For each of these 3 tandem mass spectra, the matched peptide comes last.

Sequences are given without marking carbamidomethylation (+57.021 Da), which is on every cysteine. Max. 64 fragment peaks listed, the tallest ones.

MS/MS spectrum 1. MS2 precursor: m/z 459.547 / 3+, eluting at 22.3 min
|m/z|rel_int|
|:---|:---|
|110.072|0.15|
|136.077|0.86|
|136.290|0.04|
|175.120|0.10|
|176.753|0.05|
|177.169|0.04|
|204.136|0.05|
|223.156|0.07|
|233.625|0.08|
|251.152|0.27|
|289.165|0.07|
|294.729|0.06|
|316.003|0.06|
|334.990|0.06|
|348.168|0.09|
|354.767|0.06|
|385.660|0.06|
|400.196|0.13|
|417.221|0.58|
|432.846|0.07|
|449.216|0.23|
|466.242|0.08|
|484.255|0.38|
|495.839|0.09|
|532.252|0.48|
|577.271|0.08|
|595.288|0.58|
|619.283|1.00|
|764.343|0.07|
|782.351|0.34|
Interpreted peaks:
ion	m/z
y1	175.12
y2	289.17
y3	417.22
y4	532.25
y5	619.28
y6	782.35
b2	251.15
b5	595.29
y3-NH3	400.20
y6-H2O	764.34
b3-H2O	348.17
b4-H2O	449.22
a2	223.16
imm. H	110.07
imm. Y	136.08
Sequence: HLDTQYSDQNR - 0.99
Share of listed intensity explained: 80% | Order not fixed by the main ion series: H1-L2, D3-Q5

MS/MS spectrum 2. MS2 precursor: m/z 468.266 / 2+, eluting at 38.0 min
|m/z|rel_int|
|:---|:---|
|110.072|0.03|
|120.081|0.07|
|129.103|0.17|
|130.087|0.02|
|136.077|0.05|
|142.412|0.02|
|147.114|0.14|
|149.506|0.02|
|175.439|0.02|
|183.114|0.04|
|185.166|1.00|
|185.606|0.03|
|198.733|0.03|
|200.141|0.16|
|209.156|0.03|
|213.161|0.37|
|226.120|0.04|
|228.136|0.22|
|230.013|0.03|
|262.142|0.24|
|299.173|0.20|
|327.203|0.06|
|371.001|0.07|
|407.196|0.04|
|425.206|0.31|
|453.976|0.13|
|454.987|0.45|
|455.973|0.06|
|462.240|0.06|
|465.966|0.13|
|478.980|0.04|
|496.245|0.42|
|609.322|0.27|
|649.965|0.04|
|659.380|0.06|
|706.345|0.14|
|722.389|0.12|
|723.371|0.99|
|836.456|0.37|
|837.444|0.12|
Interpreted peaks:
ion	m/z
y1	147.11
y2	262.14
y3	425.21
y4	496.25
y5	609.32
y6	723.37
y7	836.46
b2	213.16
b3	327.20
y1-H2O	129.10
y1-NH3	130.09
y3-H2O	407.20
y6-NH3	706.35
a2	185.17
LN-CO internal	200.14
LN internal	228.14
NLA internal	299.17
NLAY internal	462.24
imm. Y	136.08
Sequence: VLNLAYN(+0.98)K - 0.99
Share of listed intensity explained: 77% | Order not fixed by the main ion series: none

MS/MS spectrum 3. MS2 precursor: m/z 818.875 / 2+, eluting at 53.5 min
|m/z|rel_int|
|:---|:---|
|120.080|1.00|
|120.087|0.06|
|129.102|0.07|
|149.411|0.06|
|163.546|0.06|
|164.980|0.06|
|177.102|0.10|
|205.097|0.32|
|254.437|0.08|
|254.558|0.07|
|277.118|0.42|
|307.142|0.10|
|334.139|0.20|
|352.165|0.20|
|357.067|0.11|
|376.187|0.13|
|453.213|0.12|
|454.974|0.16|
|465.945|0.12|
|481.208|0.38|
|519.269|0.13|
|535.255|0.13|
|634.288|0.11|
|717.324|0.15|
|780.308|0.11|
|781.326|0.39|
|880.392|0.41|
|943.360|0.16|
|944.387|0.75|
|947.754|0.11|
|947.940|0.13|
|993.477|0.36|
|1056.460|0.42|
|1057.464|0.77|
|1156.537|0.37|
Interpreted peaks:
ion	m/z
y4	519.27
y5	634.29
y6	781.33
y7	944.39
y8	1057.46
y9	1156.54
b2	205.10
b3	352.17
b4	481.21
y6-CH4SO	717.32
y7-CH4SO	880.39
y8-CH4SO	993.48
a2	177.10
a4	453.21
FE internal	277.12
GFE internal	334.14
FEV internal	376.19
imm. F	120.08
Sequence: FGFEVLYM(+15.99)DSWAR - 0.99
Share of listed intensity explained: 76% | Order not fixed by the main ion series: F1-G2, S10-R13

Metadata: The sample under study is from Homo sapiens. Protein digestion was performed with trypsin. Fragmentation technique: HCD.